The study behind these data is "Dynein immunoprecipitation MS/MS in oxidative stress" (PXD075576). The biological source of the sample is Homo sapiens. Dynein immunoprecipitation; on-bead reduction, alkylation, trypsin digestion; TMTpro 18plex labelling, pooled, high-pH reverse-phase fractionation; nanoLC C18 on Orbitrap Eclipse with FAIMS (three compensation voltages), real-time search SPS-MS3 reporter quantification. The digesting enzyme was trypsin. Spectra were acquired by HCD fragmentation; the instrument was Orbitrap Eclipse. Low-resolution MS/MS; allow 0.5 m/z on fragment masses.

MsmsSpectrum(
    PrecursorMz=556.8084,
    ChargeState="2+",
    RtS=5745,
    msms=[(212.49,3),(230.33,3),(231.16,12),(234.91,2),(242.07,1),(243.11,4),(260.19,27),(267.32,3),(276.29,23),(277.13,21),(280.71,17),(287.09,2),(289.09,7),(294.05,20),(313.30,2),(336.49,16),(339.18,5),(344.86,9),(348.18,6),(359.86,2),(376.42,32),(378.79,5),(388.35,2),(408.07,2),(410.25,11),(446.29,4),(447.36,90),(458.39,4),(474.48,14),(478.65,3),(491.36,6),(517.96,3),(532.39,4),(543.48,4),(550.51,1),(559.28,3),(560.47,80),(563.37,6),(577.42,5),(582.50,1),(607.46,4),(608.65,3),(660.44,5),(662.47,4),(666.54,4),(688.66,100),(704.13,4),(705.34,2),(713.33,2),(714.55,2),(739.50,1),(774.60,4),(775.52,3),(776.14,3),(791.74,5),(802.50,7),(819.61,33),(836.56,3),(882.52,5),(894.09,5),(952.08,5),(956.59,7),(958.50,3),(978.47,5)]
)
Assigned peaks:
y2 +QF	294.05
y5 +LQM	666.54
b1 +[TMTpro]-A	376.42
b2 +A	447.36
b3 +L	560.47
b4 +Q	688.66
b5 +M	819.61
y2-18	276.29
b5-17	802.50
a3	532.39
Candidate: [TMTpro]-AALQMQF
P(correct): 95%
Molecular formula: C44[13C]7H82N10[15N]2O13S
Error: +0.2 ppm
Intensity explained: 57%
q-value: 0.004
Neutral mass: 1111.602 Da
Specificity: one end was not made by the enzyme
Order not shown by the fragments: Q6-F7